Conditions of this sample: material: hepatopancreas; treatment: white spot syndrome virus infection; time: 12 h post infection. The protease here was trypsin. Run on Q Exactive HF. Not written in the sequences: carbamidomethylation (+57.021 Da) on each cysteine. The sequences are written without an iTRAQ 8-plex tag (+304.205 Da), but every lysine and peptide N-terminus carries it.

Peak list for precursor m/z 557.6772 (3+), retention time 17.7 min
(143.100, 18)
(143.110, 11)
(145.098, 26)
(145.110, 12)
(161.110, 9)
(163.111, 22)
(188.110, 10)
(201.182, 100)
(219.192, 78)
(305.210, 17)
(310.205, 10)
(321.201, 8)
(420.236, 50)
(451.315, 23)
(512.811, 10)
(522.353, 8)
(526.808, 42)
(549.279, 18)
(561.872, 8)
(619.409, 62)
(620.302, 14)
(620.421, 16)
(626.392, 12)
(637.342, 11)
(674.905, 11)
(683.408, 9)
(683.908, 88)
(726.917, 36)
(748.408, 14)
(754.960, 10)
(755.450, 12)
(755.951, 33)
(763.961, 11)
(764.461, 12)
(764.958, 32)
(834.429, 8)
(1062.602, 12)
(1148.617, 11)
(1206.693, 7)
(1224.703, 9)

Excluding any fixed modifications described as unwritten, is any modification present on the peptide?
Negative.

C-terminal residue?
The residue is lysine (K).

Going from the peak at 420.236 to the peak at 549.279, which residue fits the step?
Gap of 129.043 observed, consistent with residue mass 129.043 for glutamate (E).

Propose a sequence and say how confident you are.
1. DEAKPAK: very strong

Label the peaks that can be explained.
619.41 (y3+), 420.24 (b1+), 526.81 (b4++), 451.32 (y1+), 549.28 (b2+), 305.21 (intact tag), 626.39 (y6++), 310.21 (y3++), 561.87 (y5++), 522.35 (y2+)

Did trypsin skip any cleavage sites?
No missed cleavages.

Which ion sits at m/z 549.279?
Ion: b2+. m/z: 549.279. Corresponds to the first 2 residues (DE), charge 1+.

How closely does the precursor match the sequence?
The calculated m/z is 557.6783, so the error is -2.0 ppm.